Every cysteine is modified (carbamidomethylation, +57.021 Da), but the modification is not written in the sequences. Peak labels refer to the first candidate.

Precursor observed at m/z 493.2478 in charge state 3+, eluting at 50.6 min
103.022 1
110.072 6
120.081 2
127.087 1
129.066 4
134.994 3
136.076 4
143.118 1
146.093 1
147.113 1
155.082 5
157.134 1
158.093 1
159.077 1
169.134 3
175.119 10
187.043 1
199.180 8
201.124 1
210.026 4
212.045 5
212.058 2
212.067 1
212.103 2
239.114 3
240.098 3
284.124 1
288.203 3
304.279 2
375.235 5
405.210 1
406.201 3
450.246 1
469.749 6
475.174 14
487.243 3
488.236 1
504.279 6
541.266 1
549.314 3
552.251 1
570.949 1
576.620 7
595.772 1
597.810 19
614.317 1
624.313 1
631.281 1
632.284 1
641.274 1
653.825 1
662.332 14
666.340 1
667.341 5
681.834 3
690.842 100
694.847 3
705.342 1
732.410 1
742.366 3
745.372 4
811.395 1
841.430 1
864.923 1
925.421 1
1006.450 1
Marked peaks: 175.119 [y1], 288.203 [y2], 375.235 [y3], 504.279 [y4], 667.341 [y5], 925.421 [y7], 541.266 [y8^2], 597.810 [y9^2], 662.332 [y10^2], 690.842 [y11^2], 155.082 [b2], 284.124 [b3], 811.395 [b7], 406.201 [b7^2], 552.251 [b9^2], 595.772 [b10^2], 158.093 [y1-17], 681.834 [y11-18^2], 127.087 [a2], 487.243 [precursor-18^3], 201.124 [int(SL)], 136.076 [immonium Y]
Peptide matches:
1. PGELREEYESLR (confident, 99%)
Modified residues: none
Chemical formula: C63H100N18O23
Species: Homo sapiens

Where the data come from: The sample derives from Homo sapiens. Protease: trypsin. Method used for fragmentation: HCD.